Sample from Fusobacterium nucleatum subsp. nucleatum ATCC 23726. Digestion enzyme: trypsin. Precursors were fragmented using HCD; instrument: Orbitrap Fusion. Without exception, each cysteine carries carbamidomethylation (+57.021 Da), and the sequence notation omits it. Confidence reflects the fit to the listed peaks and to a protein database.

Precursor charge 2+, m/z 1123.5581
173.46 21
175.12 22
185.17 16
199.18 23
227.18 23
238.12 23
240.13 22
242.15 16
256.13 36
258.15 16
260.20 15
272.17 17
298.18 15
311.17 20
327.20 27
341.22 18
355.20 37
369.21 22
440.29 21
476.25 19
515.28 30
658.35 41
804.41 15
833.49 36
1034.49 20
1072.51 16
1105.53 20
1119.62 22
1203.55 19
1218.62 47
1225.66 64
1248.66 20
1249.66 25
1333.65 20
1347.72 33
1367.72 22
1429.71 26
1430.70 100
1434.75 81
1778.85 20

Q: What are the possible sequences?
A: IPSAVGYQPN(deam)LATEMGALQER
Conf.: 99%
Not ruled out: none close

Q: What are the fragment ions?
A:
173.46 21 ?
175.12 22 y1
185.17 16 ?
199.18 23 ?
227.18 23 ?
238.12 23 internal PSA-H2O
240.13 22 internal SAV-H2O
242.15 16 internal GAL
256.13 36 internal PSA
258.15 16 internal SAV
260.20 15 ?
272.17 17 ?
298.18 15 b3
311.17 20 ?
327.20 27 ?
341.22 18 a4
355.20 37 internal PSAV
369.21 22 b4
440.29 21 ?
476.25 19 ?
515.28 30 ?
658.35 41 ?
804.41 15 y7
833.49 36 ?
1034.49 20 y9
1072.51 16 ?
1105.53 20 y10
1119.62 22 ?
1203.55 19 ?
1218.62 47 y11
1225.66 64 ?
1248.66 20 ?
1249.66 25 ?
1333.65 20 y12
1347.72 33 ?
1367.72 22 ?
1429.71 26 ?
1430.70 100 y13
1434.75 81 ?
1778.85 20 y16

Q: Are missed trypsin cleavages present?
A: None.